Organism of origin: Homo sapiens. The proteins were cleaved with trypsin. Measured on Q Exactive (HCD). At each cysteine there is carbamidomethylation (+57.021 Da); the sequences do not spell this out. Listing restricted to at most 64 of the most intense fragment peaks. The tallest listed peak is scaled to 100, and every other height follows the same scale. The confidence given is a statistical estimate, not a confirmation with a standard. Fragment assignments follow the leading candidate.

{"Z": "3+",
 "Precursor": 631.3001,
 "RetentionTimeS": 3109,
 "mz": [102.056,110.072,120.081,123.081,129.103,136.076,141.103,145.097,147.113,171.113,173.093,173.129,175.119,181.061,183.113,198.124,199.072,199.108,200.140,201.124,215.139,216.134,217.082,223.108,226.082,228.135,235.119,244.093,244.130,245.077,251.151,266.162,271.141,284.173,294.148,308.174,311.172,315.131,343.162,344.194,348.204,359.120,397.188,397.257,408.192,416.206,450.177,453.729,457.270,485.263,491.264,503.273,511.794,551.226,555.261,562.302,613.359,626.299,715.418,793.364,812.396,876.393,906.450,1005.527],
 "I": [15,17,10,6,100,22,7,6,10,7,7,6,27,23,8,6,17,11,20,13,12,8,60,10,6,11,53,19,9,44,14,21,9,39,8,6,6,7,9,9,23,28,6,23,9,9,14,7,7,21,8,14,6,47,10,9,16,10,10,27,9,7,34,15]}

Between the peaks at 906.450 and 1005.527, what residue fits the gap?
The spacing of 99.077 matches valine (V), whose residue mass is 99.068.

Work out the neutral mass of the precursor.
In daltons, 1890.878, from (m/z − 1.00728) × 3.

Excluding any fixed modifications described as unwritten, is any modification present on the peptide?
Reportable modification: yes; a diglycine remnant of ubiquitin on K11.

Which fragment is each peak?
[(175.12, "y1 +R"), (450.18, "y3 +CD"), (551.23, "y4 +T"), (793.36, "y5 +K(gg)"), (397.19, "y5 2+"), (906.45, "y6 +L"), (453.73, "y6 2+"), (1005.53, "y7 +V"), (245.08, "b2 +DE"), (359.12, "b3 +N"), (217.08, "a2"), (315.13, "int(ANE)"), (343.16, "int(NEV)"), (102.06, "immonium E")]

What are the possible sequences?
{"DENLTANEVLK(gg)TCDR": "very strong"}

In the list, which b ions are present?
b2 and b3.

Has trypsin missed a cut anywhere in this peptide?
Missed cleavages: none.

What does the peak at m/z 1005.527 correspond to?
At m/z 1005.527 the ion is y7, which denotes the last 7 residues (VLKTCDR), charge 1+.

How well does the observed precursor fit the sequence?
The theoretical value, m/z 631.2987, yields a relative error of +2.3 ppm.